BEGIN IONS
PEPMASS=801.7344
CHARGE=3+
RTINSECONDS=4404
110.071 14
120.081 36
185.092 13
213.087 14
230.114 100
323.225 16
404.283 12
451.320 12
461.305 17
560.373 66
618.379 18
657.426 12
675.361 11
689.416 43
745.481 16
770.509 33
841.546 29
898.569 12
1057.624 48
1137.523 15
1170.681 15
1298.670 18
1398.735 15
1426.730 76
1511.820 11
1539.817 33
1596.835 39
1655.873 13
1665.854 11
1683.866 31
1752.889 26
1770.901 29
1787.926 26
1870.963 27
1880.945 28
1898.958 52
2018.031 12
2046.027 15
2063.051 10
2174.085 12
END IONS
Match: (+304.21)-EDRPVSFYQLGSSQFQPN, 99%
Modifications: a TMTpro tag on the N-terminus; Mass error: -0.6 ppm; Backbone bonds with an ion: 9 of 17; Protein: ArfGAP with SH3 domain, ankyrin repeat and PH domain 2 (Asap2, A0A8I6GLF1); Residues: 720-737; Species: Rattus norvegicus; Measured neutral mass: 2402.181 Da; Peptide ends: one end was not made by the enzyme; Order taken from the database: E1-Y8, P17-N18
Assigned peaks: [(120.081, "F immonium"), (213.087, "y2-17"), (230.114, "y2"), (1298.670, "b8"), (1398.735, "a9"), (1426.730, "b9"), (1511.820, "a10"), (1539.817, "b10"), (1596.835, "b11"), (1655.873, "a12"), (1665.854, "b12-18"), (1683.866, "b12"), (1752.889, "b13-18"), (1770.901, "b13"), (1870.963, "a14"), (1880.945, "b14-18"), (1898.958, "b14"), (2018.031, "a15"), (2046.027, "b15"), (2174.085, "b16")]

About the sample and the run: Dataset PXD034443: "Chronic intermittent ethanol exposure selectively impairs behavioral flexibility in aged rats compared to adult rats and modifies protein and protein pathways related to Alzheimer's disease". Organism of origin: Rattus norvegicus. The sample: material: hippocampus; time: young adult (8 weeks old at start); tmt mix: ethanol gavage and water gavage rats; fraction: 22. Proteolysis: trypsin. Mass spectrometer: Q Exactive HF.